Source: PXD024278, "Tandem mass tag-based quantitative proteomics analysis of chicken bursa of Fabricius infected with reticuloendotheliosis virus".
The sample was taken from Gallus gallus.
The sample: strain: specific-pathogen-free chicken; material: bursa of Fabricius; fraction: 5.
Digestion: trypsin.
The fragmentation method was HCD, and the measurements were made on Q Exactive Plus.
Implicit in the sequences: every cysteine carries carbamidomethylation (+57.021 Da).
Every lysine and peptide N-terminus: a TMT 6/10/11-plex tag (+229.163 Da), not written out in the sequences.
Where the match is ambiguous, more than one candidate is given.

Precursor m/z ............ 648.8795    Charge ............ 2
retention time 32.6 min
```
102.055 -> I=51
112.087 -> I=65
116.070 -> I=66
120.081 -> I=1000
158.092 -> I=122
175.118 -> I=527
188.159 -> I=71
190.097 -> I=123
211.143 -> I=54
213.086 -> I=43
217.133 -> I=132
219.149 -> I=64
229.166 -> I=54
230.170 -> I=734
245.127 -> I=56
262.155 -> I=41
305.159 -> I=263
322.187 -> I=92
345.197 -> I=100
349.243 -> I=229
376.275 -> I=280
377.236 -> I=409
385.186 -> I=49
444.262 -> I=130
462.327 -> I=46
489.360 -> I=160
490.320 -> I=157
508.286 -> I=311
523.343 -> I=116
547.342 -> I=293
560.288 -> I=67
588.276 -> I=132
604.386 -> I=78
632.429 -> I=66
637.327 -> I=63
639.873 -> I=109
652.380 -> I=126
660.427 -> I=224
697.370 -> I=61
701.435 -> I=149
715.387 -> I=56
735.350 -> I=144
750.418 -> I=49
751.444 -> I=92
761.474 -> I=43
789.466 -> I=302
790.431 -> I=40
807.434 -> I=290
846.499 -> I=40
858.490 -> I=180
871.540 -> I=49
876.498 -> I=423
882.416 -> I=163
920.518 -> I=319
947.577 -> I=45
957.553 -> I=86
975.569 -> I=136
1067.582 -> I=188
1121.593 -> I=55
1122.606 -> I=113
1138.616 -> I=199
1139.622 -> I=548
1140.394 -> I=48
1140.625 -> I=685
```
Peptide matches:
1. FIGLESVFR, 99%
Formula: C59[13C]4H98N13[15N]O15 | Precursor mass error: +0.3 ppm | Explained intensity: 59% | Backbone bonds with an ion: 8 of 8 | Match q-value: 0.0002 | Protein match: 15-oxoprostaglandin 13-reductase (ZADH2, A0A8V0X9H6) | Position in protein: 360-368 | Neutral mass: 1295.744 Da | Order not fixed by the main ion series: none
Peaks accounted for: 102.055 immonium E; 112.087 immonium R-NH3; 120.081 immonium F; 158.092 y1-NH3; 175.118 y1; 230.170 whole tag; 305.159 y2-NH3; 322.187 y2; 349.243 a1; 377.236 b1; 462.327 a2; 490.320 b2; 508.286 y4; 547.342 b3; 632.429 a4; 637.327 y5; 639.873 parent-H2O++; 660.427 b4; 750.418 y6; 761.474 a5; 789.466 b5; 807.434 y7; 858.490 b6-H2O; 876.498 b6; 920.518 y8; 947.577 a7; 957.553 b7-H2O; 975.569 b7